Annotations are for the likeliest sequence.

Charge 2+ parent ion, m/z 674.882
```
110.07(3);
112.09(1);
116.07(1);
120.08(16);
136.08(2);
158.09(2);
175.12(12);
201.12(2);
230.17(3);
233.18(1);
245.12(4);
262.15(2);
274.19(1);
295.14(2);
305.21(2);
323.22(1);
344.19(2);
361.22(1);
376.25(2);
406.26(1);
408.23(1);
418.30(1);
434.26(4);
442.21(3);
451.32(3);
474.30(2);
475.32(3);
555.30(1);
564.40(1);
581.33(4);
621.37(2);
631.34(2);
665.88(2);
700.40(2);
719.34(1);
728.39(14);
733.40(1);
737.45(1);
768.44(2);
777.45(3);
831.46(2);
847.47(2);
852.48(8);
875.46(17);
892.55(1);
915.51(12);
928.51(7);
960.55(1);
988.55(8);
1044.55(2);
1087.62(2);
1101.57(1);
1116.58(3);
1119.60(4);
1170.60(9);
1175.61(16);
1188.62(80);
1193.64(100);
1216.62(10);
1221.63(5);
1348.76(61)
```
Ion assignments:
y1 +R 175.12
y2 +S 262.15
y3 +V 361.22
y4 +L 474.30
y5 +F 621.37
y6 +F 768.44
y7 +F 915.51
b1 +[TMTpro]-E 434.26
b2 +F 581.33
b3 +F 728.39
b4 +F 875.46
b5 +L 988.55
b6 +V 1087.62
y1-NH3 158.09
y2-NH3 245.12
y3-NH3 344.19
a1 406.26
a3 700.40
a4 847.47
a5 960.55
parent-H2O^2 665.88
parent 1348.76
internal FFL 408.23
internal FFF 442.21
internal FFFL 555.30
imm R-NH3 112.09
imm F 120.08
intact tag 305.21
Possible sequences:
1. [TMTpro]-EFFFLVSR, probability 0.99
Modifications: a TMTpro tag on the N-terminus
Chemical formula: C60[13C]7H98N12[15N]2O15
Share of listed intensity explained: 40%
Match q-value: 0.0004
Taxon: Rattus norvegicus
Observed mass: 1347.749 Da
Residues whose order the peaks leave open: none

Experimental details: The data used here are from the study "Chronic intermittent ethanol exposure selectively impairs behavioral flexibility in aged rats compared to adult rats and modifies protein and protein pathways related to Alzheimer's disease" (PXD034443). Taxon: Rattus norvegicus. Sample details: material: hippocampus; time: young adult (8 weeks old at start); tmt mix: ethanol gavage and water gavage rats; fraction: 18. Digest: trypsin. Instrument of acquisition: Q Exactive HF.